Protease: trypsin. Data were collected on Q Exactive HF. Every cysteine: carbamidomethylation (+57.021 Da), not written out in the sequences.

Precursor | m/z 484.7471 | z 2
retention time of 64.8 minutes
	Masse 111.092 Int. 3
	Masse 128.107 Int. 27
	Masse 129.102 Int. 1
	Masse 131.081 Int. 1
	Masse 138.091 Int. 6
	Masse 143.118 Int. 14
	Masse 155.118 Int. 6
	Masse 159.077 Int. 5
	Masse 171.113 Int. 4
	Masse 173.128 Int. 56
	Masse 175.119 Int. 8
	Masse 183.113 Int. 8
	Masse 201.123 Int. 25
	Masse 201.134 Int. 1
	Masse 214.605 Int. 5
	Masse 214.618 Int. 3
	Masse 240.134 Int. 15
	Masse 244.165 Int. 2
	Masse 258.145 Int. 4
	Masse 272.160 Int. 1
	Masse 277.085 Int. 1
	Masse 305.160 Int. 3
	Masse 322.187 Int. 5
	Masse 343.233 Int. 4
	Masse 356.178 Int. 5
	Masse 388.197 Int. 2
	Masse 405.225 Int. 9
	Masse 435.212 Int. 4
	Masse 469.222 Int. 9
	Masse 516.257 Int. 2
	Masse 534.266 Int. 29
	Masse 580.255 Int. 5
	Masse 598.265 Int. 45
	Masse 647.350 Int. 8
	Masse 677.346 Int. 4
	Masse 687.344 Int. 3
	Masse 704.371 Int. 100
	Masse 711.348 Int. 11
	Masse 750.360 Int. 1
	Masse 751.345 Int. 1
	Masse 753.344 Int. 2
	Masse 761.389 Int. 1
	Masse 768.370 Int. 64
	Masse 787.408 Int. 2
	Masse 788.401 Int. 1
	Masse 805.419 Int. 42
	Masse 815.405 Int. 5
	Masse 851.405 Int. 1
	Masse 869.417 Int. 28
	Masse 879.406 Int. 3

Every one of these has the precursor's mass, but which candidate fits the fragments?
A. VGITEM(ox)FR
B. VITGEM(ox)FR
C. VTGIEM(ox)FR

Answer C: VTGIEM(ox)FR. A count of matched b and y ions gives 6 for A, 6 for B and 11 for C.

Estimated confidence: 99%
Peak identities: 175.119 (y1+), 322.187 (y2+), 469.222 (y3+), 598.265 (y4+), 711.348 (y5+), 356.178 (y5++), 768.370 (y6+), 869.417 (y7+), 435.212 (y7++), 201.123 (b2+), 258.145 (b3+), 305.160 (y2-NH3+), 405.225 (y3-CH4SO+), 534.266 (y4-CH4SO+), 580.255 (y4-H2O+), 647.350 (y5-CH4SO+), 704.371 (y6-CH4SO+), 750.360 (y6-H2O+), 751.345 (y6-NH3+), 805.419 (y7-CH4SO+), 851.405 (y7-H2O+), 183.113 (b2-H2O+), 240.134 (b3-H2O+), 173.128 (a2+), 131.081 (internal TG-CO), 143.118 (internal GI-CO), 159.077 (internal TG), 171.113 (internal GI), 272.160 (internal TGI), 277.085 (internal EM(ox))